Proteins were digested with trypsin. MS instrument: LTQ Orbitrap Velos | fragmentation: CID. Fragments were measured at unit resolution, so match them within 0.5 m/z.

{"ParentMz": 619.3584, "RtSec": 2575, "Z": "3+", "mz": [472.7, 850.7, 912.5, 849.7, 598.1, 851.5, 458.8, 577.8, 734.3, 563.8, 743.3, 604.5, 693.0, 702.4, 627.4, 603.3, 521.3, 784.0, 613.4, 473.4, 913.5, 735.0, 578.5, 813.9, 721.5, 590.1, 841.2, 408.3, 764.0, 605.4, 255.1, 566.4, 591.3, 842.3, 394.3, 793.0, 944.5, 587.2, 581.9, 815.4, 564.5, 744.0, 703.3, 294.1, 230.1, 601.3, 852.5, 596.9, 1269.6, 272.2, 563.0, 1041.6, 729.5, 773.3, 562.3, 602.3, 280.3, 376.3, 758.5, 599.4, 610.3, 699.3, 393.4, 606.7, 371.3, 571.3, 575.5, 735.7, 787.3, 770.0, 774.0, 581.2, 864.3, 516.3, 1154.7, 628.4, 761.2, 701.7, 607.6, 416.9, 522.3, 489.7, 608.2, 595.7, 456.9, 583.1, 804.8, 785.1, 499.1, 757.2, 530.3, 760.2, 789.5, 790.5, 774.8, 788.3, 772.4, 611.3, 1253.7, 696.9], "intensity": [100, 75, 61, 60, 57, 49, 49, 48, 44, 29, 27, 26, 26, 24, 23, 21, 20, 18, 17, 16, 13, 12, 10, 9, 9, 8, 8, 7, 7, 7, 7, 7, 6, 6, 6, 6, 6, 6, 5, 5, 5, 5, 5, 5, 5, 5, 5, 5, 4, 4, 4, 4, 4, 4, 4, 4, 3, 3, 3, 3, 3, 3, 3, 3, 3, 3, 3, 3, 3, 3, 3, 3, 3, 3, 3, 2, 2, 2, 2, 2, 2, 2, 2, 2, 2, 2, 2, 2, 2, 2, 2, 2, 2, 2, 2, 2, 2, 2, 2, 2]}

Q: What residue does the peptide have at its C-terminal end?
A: R, that is, arginine.

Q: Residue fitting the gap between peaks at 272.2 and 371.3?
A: That is a gap of 99.1, so it matches valine (V) (residue mass 99.1).

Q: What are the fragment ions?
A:
272.2 y(2)
371.3 y(3)
456.9 y(8)(2+)
472.7 b(3)(2+)
521.3 y(9)(2+) or b(4)(2+)
577.8 b(5)(2+)
603.3 y(5)
613.4 prec-H2O(3+)
627.4 b(6)(2+)
693.0 b(7)(2+)
702.4 y(6)
703.3 y(6) isotope
734.3 b(8)-H2O(2+)
743.3 b(8)(2+)
784.0 b(9)-H2O(2+)
793.0 b(9)(2+)
912.5 y(8)
913.5 y(8) isotope
944.5 b(3)
1154.7 b(5)
1253.7 b(6)
1269.6 y(10)

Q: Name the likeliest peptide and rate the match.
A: (tmt)-K(tmt)C(nem)EPIVMTVPR
Reliability: very high
Not ruled out: none found

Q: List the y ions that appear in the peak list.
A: y2, y3, y5, y6, y8 and y10.

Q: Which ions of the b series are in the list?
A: b3, b5, b6, b7, b8 and b9.

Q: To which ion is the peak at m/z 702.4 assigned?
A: m/z 702.4 represents y(6), namely the last 6 residues (VMTVPR), charge 1+.